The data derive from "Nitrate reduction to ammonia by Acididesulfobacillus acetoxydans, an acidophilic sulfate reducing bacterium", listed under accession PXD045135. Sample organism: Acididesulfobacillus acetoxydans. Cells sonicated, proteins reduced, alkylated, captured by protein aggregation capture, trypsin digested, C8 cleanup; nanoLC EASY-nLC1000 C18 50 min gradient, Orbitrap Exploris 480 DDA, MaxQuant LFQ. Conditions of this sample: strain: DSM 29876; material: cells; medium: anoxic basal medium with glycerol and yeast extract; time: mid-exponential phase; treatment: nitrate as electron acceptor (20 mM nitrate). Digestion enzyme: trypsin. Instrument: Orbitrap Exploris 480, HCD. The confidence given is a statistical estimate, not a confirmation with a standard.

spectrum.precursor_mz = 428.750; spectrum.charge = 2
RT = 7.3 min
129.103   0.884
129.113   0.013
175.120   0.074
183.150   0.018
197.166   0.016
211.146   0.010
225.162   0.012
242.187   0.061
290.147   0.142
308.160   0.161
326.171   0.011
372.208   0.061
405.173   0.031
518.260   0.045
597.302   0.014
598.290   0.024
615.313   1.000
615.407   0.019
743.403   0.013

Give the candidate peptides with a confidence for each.
IKPLDDR - 0.99

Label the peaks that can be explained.
ion	m/z
immonium R	129.11
y1	175.12
internal PL-CO	183.15
internal PL	211.15
b2-NH3	225.16
b2	242.19
y2	290.15
y5^2	308.16
internal PLD	326.17
y6^2	372.21
y3	405.17
y4	518.26
y5-H2O	597.30
y5-NH3	598.29
y5	615.31
y6	743.40